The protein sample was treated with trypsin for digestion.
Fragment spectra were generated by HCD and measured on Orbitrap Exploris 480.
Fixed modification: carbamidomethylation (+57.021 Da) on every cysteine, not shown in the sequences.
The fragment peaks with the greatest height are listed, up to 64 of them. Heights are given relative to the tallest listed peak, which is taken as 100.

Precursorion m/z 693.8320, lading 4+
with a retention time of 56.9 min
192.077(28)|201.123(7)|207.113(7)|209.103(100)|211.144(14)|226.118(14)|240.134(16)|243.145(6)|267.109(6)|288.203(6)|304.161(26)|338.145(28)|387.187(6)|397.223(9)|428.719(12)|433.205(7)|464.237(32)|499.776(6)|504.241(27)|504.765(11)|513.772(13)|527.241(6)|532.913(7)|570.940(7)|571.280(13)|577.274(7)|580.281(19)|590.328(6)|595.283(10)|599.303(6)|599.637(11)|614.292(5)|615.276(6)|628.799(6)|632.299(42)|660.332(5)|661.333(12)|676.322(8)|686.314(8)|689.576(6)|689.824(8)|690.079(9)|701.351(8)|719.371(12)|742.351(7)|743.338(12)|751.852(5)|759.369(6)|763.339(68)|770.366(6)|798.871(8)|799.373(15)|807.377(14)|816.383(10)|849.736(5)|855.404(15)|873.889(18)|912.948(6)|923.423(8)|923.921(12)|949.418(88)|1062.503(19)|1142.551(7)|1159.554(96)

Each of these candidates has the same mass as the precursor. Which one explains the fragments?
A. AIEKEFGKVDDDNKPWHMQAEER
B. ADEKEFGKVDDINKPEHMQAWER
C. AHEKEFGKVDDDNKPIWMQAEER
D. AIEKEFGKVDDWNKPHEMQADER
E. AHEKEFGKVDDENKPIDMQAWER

It is C, AHEKEFGKVDDDNKPIWMQAEER.

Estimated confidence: firm, 99%
Ions assigned:
304.16: y2
433.21: y3
504.24: y4
632.30: y5
763.34: y6
949.42: y7
1062.50: y8
1159.55: y9
580.28: y9^2
701.35: y11^2
816.38: y13^2
873.89: y14^2
923.42: y15^2
855.40: y21^3
209.10: b2
338.15: b3
595.28: b5
742.35: b6
799.37: b7
464.24: b8^2
513.77: b9^2
571.28: b10^2
628.80: b11^2
686.31: b12^2
743.34: b13^2
807.38: b14^2
570.94: b15^3
614.29: y5-18
615.28: y5-17
577.27: b5-18
504.77: b9-18^2
798.87: b14-17^2
689.58: precursor-17^4
211.14: internal PI
243.15: internal NK
267.11: internal HE
387.19: internal EKE
397.22: internal PIW
689.82: precursor-17^4 isotope
690.08: precursor-17^4 2nd isotope
923.92: y15^2 isotope